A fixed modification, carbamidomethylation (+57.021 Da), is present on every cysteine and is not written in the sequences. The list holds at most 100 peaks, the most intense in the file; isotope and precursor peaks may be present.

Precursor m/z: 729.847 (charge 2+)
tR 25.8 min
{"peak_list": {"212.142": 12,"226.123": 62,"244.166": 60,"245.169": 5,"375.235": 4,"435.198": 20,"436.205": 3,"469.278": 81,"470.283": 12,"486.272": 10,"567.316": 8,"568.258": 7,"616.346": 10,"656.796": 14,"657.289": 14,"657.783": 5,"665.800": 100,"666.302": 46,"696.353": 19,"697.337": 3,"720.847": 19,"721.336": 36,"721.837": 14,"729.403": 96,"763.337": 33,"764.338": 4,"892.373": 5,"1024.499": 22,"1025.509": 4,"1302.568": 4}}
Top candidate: RYDAAADEAVVEK with a sodium ion in place of a proton (+21.982 Da); the site is not settled (tentative, 40%)
Neutral mass: 1457.679 Da
Ions assigned: 567.316 y5; 696.353 y6; 1024.499 y10; 1302.568 y12; 435.198 b3; 763.337 b7; 892.373 b8; 656.796 b12^2; 720.847 precursor-H2O^2; 721.336 precursor-NH3^2; 436.205 b3+i; 721.837 precursor-NH3^2+i; 764.338 b7+i; 1025.509 y10+i

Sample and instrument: The sample originates from Brucella abortus. Conditions of this sample: strain: 104-M; material: cells. The digestion used trypsin. Tandem mass spectra were obtained on Q Exactive.